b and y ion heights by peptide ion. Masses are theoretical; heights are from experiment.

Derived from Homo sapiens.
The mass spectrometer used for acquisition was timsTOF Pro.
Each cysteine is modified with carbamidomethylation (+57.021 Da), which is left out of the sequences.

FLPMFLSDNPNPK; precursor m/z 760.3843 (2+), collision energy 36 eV
-----
- picco 261.1598: 39 (b2)
- picco 358.2085: 53 (y3)
- picco 358.2125: 34 (b3)
- picco 455.2613: 66 (y4)
- picco 489.2530: 49 (b4)
- picco 569.3042: 66 (y5)
- picco 636.3214: 32 (b5)
- picco 684.3311: 26 (y6)
- picco 749.4055: 40 (b6)
- picco 771.3632: 51 (y7)
- picco 884.4472: 25 (y8)
- picco 1031.5156: 67 (y9)
- picco 1065.5073: 33 (b9)
- picco 1162.5562: 11 (y10)
- picco 1162.5602: 100 (b10)
- picco 1259.6089: 25 (y11)
- picco 1276.6030: 46 (b11)
- picco 1372.6930: 60 (y12)
-----

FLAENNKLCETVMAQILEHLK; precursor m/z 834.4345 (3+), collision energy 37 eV
-----
- picco 461.2395: 100 (b4)
- picco 526.2984: 55 (y4)
- picco 639.3824: 17 (y5)
- picco 660.8163: 86 (b11 2+)
- picco 752.4665: 18 (y6)
- picco 817.4203: 100 (b7)
- picco 880.5251: 52 (y7)
- picco 930.5043: 14 (b8)
- picco 951.5622: 74 (y8)
- picco 1085.5533: 17 (y18 2+)
- picco 1121.5533: 46 (b19 2+)
- picco 1181.6711: 35 (y10)
- picco 1419.6937: 40 (b12)
- picco 1571.7920: 29 (y13)
-----

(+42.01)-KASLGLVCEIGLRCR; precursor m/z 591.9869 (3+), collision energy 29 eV
-----
- picco 436.2390: 28 (b8 2+)
- picco 452.2451: 100 (y7 2+)
- picco 500.7602: 42 (b9 2+)
- picco 532.2604: 43 (y8 2+)
- picco 557.3022: 50 (b10 2+)
- picco 585.8130: 12 (b11 2+)
- picco 604.3348: 21 (y4)
- picco 661.3563: 5 (y5)
- picco 720.4056: 43 (b13 2+)
- picco 774.4403: 28 (y6)
- picco 800.4209: 47 (b14 2+)
- picco 802.4240: 25 (y14 2+)
- picco 871.4706: 46 (b8)
- picco 903.4829: 55 (y7)
- picco 1000.5132: 27 (b9)
- picco 1113.5973: 31 (b10)
-----

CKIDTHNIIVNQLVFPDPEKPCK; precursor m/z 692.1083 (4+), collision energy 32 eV
-----
- picco 379.6969: 100 (y6 2+)
- picco 404.1962: 82 (y3)
- picco 485.7368: 54 (y8 2+)
- picco 491.7424: 62 (b8 2+)
- picco 517.2439: 100 (b4)
- picco 548.2844: 78 (b9 2+)
- picco 559.2710: 74 (y9 2+)
- picco 597.8186: 68 (b10 2+)
- picco 654.8401: 94 (b11 2+)
- picco 718.8694: 76 (b12 2+)
- picco 758.3865: 35 (y6)
- picco 775.4114: 54 (b13 2+)
- picco 824.9456: 29 (b14 2+)
- picco 869.3934: 53 (b7)
- picco 873.4135: 18 (y7)
- picco 970.4662: 32 (y8)
- picco 1117.5347: 65 (y9)
-----

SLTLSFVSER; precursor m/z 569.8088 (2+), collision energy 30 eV
-----
- picco 304.1616: 100 (y2)
- picco 490.2620: 49 (y4)
- picco 637.3304: 33 (y5)
- picco 724.3624: 29 (y6)
- picco 938.4942: 12 (y8)
-----

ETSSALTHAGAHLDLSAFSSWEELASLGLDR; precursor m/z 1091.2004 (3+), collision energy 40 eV
-----
- picco 460.2514: 56 (y4)
- picco 573.3355: 19 (y5)
- picco 660.3675: 55 (y6)
- picco 731.4046: 23 (y7)
- picco 752.8732: 40 (b15 2+)
- picco 796.3892: 87 (b16 2+)
- picco 905.4420: 33 (b18 2+)
- picco 948.9579: 26 (b19 2+)
- picco 955.4479: 9 (b10)
- picco 973.5313: 36 (y9)
- picco 1085.5137: 60 (b21 2+)
- picco 1102.5739: 38 (y10)
- picco 1214.5563: 64 (b23 2+)
- picco 1271.0983: 100 (b24 2+)
- picco 1288.6532: 19 (y11)
- picco 1306.6168: 43 (b25 2+)
- picco 1350.1328: 50 (b26 2+)
- picco 1375.6852: 22 (y12)
- picco 1391.6550: 18 (b14)
- picco 1398.7012: 53 (y26 2+)
- picco 1406.6748: 20 (b27 2+)
- picco 1462.7173: 8 (y13)
- picco 1491.7277: 40 (b29 2+)
- picco 1549.2411: 35 (b30 2+)
- picco 1609.7856: 8 (y14)
-----

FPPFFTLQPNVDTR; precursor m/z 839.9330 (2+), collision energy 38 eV
-----
- picco 276.1666: 100 (y2)
- picco 342.1812: 32 (b3)
- picco 489.2496: 58 (b4)
- picco 636.3181: 32 (b5)
- picco 701.3577: 65 (y6)
- picco 829.4163: 82 (y7)
- picco 850.4498: 35 (b7)
- picco 978.5084: 70 (b8)
- picco 1043.5480: 59 (y9)
- picco 1190.6165: 45 (y10)
- picco 1337.6848: 13 (y11)
- picco 1403.6995: 27 (b12)
- picco 1434.7375: 51 (y12)
-----

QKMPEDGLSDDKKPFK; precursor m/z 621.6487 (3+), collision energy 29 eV
-----
- picco 257.1608: 68 (b2)
- picco 324.2156: 98 (y5 2+)
- picco 388.2013: 68 (b3)
- picco 391.2340: 20 (y3)
- picco 439.2425: 71 (y7 2+)
- picco 482.7585: 82 (y8 2+)
- picco 519.3289: 69 (y4)
- picco 567.8113: 44 (y10 2+)
- picco 647.4239: 36 (y5)
- picco 689.8461: 23 (y12 2+)
- picco 738.3724: 100 (y13 2+)
- picco 762.4509: 24 (y6)
- picco 803.8927: 48 (y14 2+)
- picco 877.4778: 44 (y7)
- picco 964.5098: 65 (y8)
- picco 1134.6154: 47 (y10)
- picco 1249.6423: 9 (y11)
- picco 1378.6849: 33 (y12)
-----

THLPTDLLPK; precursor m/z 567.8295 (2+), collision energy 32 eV
-----
- picco 239.1139: 59 (b2)
- picco 244.1656: 80 (y2)
- picco 352.1979: 100 (b3)
- picco 470.3337: 35 (y4)
- picco 585.3607: 16 (y5)
- picco 665.3253: 69 (b6)
- picco 686.4083: 94 (y6)
- picco 778.4094: 39 (b7)
- picco 783.4611: 71 (y7)
- picco 891.4935: 24 (b8)
- picco 896.5452: 58 (y8)
-----

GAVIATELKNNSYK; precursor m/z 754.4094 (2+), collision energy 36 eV
-----
- picco 228.1343: 73 (b3)
- picco 310.1761: 46 (y2)
- picco 513.3031: 64 (b6)
- picco 625.2940: 22 (y5)
- picco 753.3890: 26 (y6)
- picco 755.4298: 100 (b8)
- picco 866.4730: 43 (y7)
- picco 995.5156: 67 (y8)
- picco 1096.5634: 76 (y9)
- picco 1167.6005: 49 (y10)
- picco 1198.6426: 29 (b12)
- picco 1280.6844: 11 (y11)
-----

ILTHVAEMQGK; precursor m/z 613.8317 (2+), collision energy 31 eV
-----
- picco 227.1754: 67 (b2)
- picco 332.1928: 100 (y3)
- picco 463.2333: 35 (y4)
- picco 465.2820: 37 (b4)
- picco 564.3504: 71 (b5)
- picco 592.2759: 97 (y5)
- picco 635.3875: 36 (b6)
- picco 663.3130: 65 (y6)
- picco 762.3815: 39 (y7)
- picco 764.4301: 21 (b7)
- picco 895.4706: 17 (b8)
- picco 899.4404: 18 (y8)
- picco 1000.4880: 11 (y9)
- picco 1023.5292: 29 (b9)
- picco 1080.5507: 21 (b10)
- picco 1113.5721: 8 (y10)
-----